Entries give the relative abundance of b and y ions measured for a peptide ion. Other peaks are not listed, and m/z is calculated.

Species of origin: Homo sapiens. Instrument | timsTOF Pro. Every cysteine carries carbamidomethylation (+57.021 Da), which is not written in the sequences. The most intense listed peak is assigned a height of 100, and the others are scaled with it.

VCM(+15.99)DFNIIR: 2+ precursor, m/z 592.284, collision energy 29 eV
260.1064/73 = b2, 401.2871/100 = y3, 407.1418/63 = b3
515.3300/39 = y4, 662.3984/67 = y5, 777.4254/51 = y6
783.2800/38 = b6, 896.3641/13 = b7, 924.4608/80 = y7
1084.4915/35 = y8

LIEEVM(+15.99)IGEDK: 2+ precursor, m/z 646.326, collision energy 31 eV
227.1754/35 = b2, 262.1397/21 = y2, 356.2180/53 = b3
391.1823/19 = y3, 448.2038/35 = y4, 485.2606/22 = b4
561.2878/46 = y5, 584.3290/5 = b5, 708.3232/59 = y6
731.3644/14 = b6, 807.3917/61 = y7, 844.4485/25 = b7
901.4699/3 = b8, 936.4343/37 = y8, 1030.5126/21 = b9
1065.4769/100 = y9, 1145.5394/14 = b10, 1178.5609/14 = y10

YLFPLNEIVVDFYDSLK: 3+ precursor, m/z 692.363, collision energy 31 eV
277.1547/77 = b2, 493.7451/99 = y8++, 521.2758/100 = b4
543.2793/50 = y9++, 625.3192/45 = y5, 634.3599/71 = b5
748.4028/18 = b6, 772.3876/78 = y6, 826.4325/88 = y14++
877.4454/68 = b7, 887.4146/95 = y7, 986.4829/83 = y8
990.5295/11 = b8, 1085.5514/31 = y9

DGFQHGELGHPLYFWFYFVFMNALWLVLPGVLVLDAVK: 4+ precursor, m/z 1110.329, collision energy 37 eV
505.8159/100 = y10++, 757.4818/48 = y7, 1010.6245/60 = y10
1121.5127/50 = b18++, 1123.7085/56 = y11, 1171.0469/65 = b19++

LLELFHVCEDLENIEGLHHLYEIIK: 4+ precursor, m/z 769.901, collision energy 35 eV
227.1754/71 = b2, 356.2180/28 = b3, 373.2809/38 = y3
458.2686/57 = y7++, 469.3021/56 = b4, 502.3235/46 = y4
571.2892/34 = b9++, 611.8508/61 = y10++, 628.8026/44 = b10++
676.3721/100 = y11++, 685.3447/10 = b11++, 778.4709/29 = y6
789.9355/34 = y13++, 854.4568/37 = y14++, 910.9989/24 = y15++
968.5124/31 = y16++, 1012.5284/5 = b8, 1113.0490/38 = y18++
1141.5710/11 = b9, 1150.0624/39 = b19++, 1206.6045/18 = b20++
1222.6942/21 = y10, 1231.1127/45 = y20++

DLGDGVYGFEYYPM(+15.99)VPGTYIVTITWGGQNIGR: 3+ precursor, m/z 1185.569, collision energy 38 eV
232.1404/31 = y2, 345.2245/44 = y3, 401.1667/19 = b4
459.2674/31 = y4, 557.2566/48 = b6, 587.3260/35 = y5
601.8174/46 = y11++, 644.3475/35 = y6, 651.3517/24 = y12++
701.3689/86 = y7, 707.8937/37 = y13++, 720.3199/32 = b7
777.3414/27 = b8, 789.4254/49 = y14++, 868.4600/26 = y16++
887.4482/38 = y8, 916.9863/19 = y17++, 924.4098/28 = b9
988.4959/100 = y9, 1053.4524/31 = b10, 1088.5646/35 = y20++
1101.5800/31 = y10, 1170.0963/7 = y21++, 1202.6277/23 = y11
1216.5157/8 = b11, 1301.6960/7 = y12, 1316.1493/38 = y23++
1379.5790/46 = b12, 1476.6318/30 = b13

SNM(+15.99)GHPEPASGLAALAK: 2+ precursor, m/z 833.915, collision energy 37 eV
218.1499/100 = y2, 331.2340/80 = y3, 543.1980/44 = b5
730.4457/31 = y8, 769.2933/59 = b7, 801.4829/47 = y9
898.5356/65 = y10, 1124.6310/44 = y12, 1194.5208/19 = b12
1336.5950/34 = b14

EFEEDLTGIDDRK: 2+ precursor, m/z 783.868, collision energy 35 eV
277.1183/57 = b2, 303.2139/40 = y2, 406.1609/55 = b3
418.2408/29 = y3, 533.2678/29 = y4, 535.2035/30 = b4
646.3519/22 = y5, 650.2304/33 = b5, 703.3734/68 = y6
763.3145/41 = b6, 804.4210/47 = y7, 864.3622/54 = b7
917.5051/61 = y8, 921.3836/9 = b8, 1032.5320/100 = y9
1034.4677/19 = b9, 1149.4946/30 = b10, 1161.5746/8 = y10
1264.5216/78 = b11, 1290.6172/22 = y11

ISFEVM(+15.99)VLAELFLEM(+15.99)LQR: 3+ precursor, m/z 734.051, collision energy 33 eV
303.1775/32 = y2, 403.2155/85 = y6++, 416.2616/100 = y3
476.7497/44 = y7++, 477.2344/39 = b4, 533.2917/59 = y8++
563.2970/62 = y4, 576.3028/18 = b5, 692.3396/58 = y5
723.3382/47 = b6, 805.4236/48 = y6, 822.4066/34 = b7
935.4907/35 = b8, 952.4921/63 = y7, 1006.5278/27 = b9
1065.5762/10 = y8, 1135.5704/30 = b10, 1194.6188/5 = y9
1265.6559/29 = y10

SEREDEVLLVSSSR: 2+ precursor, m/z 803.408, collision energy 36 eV
373.1830/84 = b3, 535.2834/53 = y5, 617.2526/100 = b5
648.3675/69 = y6, 746.2952/73 = b6, 761.4516/45 = y7
860.5200/61 = y8, 989.5626/70 = y9, 1233.6321/41 = y11